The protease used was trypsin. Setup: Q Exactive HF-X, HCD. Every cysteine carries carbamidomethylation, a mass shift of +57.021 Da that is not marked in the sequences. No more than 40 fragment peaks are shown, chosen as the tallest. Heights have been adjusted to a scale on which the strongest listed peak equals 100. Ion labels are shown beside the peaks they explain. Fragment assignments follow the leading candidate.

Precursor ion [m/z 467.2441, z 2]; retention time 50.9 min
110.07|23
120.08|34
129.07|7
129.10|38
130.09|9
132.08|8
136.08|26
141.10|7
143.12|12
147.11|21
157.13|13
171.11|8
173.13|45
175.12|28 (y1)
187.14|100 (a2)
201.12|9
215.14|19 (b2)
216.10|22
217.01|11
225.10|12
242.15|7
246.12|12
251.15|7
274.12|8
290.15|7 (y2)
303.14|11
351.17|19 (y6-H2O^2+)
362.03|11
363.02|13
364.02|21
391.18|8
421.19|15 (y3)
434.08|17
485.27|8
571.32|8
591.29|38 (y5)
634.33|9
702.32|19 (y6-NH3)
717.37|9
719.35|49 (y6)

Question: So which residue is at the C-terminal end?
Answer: Arginine, i.e. R.

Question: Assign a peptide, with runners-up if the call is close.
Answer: TLQGLMDR
Conf.: high, 99%

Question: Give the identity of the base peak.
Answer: m/z 187.14, ion a2, the first 2 residues (TL), charge 1+, minus CO.

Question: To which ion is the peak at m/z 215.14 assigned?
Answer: Peak m/z 215.14 -> b2: the first 2 residues (TL), charge 1+.

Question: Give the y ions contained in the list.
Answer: y1, y2, y3, y5 and y6.